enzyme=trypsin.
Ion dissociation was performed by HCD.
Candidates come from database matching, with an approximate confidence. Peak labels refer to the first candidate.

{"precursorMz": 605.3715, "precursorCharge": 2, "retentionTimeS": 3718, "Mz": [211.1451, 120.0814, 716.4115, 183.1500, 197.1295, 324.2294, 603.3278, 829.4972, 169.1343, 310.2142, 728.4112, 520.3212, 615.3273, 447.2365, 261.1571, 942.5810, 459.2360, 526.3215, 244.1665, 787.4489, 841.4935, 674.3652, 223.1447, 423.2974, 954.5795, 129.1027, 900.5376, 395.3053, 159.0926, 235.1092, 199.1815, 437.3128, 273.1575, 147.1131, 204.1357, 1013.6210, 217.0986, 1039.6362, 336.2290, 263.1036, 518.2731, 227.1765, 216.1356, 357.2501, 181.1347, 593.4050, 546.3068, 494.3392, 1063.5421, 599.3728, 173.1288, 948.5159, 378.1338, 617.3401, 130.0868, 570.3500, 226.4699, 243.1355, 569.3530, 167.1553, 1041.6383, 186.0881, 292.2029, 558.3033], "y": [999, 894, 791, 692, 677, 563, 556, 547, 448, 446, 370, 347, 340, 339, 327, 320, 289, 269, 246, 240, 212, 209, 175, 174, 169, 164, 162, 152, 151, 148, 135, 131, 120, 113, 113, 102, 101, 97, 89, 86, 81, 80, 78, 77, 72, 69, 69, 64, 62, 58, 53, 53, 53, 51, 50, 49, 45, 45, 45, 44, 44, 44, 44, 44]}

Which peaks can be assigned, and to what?
y2 +KG = 204.1357, y3 +G = 261.1571, y6 +IWG = 617.3401, y7 +G = 674.3652, y8 +L = 787.4489, y9 +I = 900.5376, y10 +L = 1013.6210, b2 +VP = 197.1295, b3 +L = 310.2142, b4 +I = 423.2974, b6 +LG = 593.4050, b3-18 = 292.2029, a2 = 169.1343, a4 = 395.3053, int(PLI) = 324.2294, int(PLIL) = 437.3128, int(PLILG) = 494.3392, imm W = 159.0926

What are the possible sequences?
VPLILGIWGGKG
Confidence: 95%

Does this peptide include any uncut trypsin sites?
1, located after K11.

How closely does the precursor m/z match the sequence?
Against the calculated m/z of 605.3713, the error is +0.3 ppm.